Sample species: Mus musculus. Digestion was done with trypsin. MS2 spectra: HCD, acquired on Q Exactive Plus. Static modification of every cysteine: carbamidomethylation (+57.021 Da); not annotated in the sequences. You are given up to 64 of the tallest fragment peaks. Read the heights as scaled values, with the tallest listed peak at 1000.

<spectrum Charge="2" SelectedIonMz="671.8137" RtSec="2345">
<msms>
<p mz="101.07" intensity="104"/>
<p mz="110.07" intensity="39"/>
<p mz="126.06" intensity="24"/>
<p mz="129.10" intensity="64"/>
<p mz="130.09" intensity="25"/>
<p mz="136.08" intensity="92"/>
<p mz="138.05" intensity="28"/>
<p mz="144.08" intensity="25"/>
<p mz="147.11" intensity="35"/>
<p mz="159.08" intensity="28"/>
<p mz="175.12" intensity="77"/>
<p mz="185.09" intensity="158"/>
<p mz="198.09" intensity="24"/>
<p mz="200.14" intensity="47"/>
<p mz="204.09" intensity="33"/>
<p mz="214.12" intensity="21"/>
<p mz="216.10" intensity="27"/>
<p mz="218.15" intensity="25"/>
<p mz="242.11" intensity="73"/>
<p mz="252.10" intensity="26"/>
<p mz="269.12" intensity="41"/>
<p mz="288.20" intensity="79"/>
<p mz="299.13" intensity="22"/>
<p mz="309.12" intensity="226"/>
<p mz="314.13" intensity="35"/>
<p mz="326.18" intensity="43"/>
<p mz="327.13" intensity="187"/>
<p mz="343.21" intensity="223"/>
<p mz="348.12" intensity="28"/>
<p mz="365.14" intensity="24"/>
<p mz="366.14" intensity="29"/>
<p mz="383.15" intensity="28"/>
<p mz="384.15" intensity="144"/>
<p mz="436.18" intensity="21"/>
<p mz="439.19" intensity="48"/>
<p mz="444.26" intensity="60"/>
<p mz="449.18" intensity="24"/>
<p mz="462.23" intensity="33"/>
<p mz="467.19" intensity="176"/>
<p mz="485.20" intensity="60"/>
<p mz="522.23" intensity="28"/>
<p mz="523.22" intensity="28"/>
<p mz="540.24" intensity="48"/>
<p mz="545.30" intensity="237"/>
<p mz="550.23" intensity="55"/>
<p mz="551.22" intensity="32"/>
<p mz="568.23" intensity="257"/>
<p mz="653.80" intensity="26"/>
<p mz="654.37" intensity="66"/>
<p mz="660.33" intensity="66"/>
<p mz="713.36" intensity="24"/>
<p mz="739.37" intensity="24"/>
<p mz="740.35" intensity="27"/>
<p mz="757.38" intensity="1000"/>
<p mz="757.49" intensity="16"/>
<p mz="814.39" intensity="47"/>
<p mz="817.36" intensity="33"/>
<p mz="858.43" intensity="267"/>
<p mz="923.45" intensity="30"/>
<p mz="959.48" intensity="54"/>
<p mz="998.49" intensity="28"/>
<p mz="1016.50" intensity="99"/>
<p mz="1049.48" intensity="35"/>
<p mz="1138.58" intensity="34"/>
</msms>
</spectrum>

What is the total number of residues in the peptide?
13 residues long.

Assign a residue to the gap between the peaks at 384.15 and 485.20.
Observed difference: 101.05. Matching residue: threonine (T). Residue mass: 101.05.

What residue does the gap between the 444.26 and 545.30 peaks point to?
The step is 101.04; threonine (T) has residue mass 101.05 and matches it.

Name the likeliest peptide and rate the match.
(-17.03)-QSQGTTPDTTPAR, confident

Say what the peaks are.
immonium Q = 101.07, internal GT = 159.08, y1+ = 175.12, internal SQ-H2O = 198.09, internal SQ = 216.10, a3+ = 299.13, b3-H2O+ = 309.12, internal TPD = 314.13, y3-NH3+ = 326.18, b3+ = 327.13, y3+ = 343.21, b4-H2O+ = 366.14, b4+ = 384.15, y4+ = 444.26, b5-H2O+ = 467.19, b5+ = 485.20, y5+ = 545.30, b6-H2O+ = 568.23, y6+ = 660.33, y7-H2O+ = 739.37, y7-NH3+ = 740.35, y7+ = 757.38, y8+ = 858.43, y9+ = 959.48, y10-H2O+ = 998.49, y10+ = 1016.50